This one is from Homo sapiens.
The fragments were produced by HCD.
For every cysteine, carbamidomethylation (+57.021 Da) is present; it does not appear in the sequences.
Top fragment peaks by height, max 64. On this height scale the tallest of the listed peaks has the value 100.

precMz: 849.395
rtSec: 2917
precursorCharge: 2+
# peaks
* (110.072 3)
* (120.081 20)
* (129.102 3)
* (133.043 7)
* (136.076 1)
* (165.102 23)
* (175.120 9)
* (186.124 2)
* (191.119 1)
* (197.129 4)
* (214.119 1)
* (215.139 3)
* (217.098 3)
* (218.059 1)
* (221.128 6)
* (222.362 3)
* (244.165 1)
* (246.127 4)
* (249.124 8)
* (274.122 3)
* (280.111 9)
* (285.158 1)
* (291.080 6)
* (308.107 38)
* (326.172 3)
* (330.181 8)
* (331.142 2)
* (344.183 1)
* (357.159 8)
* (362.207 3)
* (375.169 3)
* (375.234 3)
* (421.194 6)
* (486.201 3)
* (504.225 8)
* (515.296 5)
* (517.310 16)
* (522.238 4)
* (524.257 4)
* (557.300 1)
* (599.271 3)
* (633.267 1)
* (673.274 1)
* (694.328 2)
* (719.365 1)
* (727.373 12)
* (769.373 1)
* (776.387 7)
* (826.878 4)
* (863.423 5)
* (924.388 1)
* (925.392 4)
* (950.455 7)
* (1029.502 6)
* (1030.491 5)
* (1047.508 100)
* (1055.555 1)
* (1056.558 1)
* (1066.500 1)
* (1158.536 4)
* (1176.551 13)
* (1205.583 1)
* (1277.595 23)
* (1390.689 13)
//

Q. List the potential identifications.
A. FCLTEPSSGSDAASIR
Match confidence: 99%

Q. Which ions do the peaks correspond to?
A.
120.081  Imm-F
133.043  Imm-C(cam)
175.120  y1
197.129  internal-LT-H2O
215.139  internal-LT
246.127  internal-CL-CO
274.122  internal-CL
280.111  a2
308.107  b2
326.172  internal-LTE-H2O
344.183  internal-LTE
357.159  internal-CLT-H2O
375.169  internal-CLT
375.234  y3
421.194  b3
504.225  b4-H2O
517.310  y5
522.238  b4
524.257  y11++
633.267  b5-H2O
719.365  y7
776.387  y8
863.423  y9
950.455  y10
1029.502  y11-H2O
1047.508  y11
1158.536  y12-H2O
1176.551  y12
1277.595  y13
1390.689  y14

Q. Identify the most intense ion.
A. It is y11 at m/z 1047.508: the last 11 residues (PSSGSDAASIR), charge 1+.

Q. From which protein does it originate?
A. Very long-chain specific acyl-CoA dehydrogenase, mitochondrial (ACADVL, P49748), residues 214 to 229.